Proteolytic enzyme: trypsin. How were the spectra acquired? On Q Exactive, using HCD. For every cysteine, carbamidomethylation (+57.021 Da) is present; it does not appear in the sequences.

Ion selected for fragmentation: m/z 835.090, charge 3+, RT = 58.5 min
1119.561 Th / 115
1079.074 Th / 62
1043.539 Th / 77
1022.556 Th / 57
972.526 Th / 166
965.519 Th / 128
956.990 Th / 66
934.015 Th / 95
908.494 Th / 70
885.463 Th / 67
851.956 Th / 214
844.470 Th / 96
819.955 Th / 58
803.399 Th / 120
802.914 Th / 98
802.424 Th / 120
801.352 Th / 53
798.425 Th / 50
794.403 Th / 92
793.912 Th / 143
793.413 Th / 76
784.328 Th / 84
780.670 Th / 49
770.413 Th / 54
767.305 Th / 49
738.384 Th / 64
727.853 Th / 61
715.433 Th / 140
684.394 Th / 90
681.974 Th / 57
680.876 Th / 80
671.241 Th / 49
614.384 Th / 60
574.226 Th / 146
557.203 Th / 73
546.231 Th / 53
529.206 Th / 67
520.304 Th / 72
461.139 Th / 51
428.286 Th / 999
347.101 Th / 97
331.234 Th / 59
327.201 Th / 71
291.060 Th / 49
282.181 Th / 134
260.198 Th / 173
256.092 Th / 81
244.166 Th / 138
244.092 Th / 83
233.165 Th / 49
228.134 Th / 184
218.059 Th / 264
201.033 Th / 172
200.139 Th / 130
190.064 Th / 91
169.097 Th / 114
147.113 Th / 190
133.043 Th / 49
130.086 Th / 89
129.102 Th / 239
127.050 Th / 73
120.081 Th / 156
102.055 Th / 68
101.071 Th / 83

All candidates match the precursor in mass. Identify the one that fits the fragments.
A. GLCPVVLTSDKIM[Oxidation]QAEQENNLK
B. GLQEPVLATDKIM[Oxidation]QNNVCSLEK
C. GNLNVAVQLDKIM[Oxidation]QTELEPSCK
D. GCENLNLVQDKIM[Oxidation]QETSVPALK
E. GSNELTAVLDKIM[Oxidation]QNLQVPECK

D, namely GCENLNLVQDKIM[Oxidation]QETSVPALK.

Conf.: high
Ions assigned:
immonium Q 101.071
immonium E 102.055
y1-H2O 129.102
y1-NH3 130.086
immonium C(cam) 133.043
y1 147.113
internal-PA 169.097
a2 190.064
internal-NL-CO 200.139
b2 218.059
internal-NL 228.134
internal-EN 244.092
y2 260.198
internal-PAL 282.181
internal-NLV 327.201
y3 331.234
b3 347.101
y4 428.286
b4 461.139
a5 546.231
b5-NH3 557.203
b5 574.226
y6 614.384
b6-NH3 671.241
y12²⁺ 680.876
y7 715.433
y13²⁺ 738.384
b7-NH3 784.328
y14-H2O²⁺ 793.413
y14-NH3²⁺ 793.912
b7 801.352
y14²⁺ 802.424
y15-CH4SO²⁺ 819.955
y8 844.470
y15²⁺ 851.956
y16²⁺ 908.494
y17-NH3²⁺ 956.990
y17²⁺ 965.519
y9 972.526
y19²⁺ 1079.074
y10 1119.561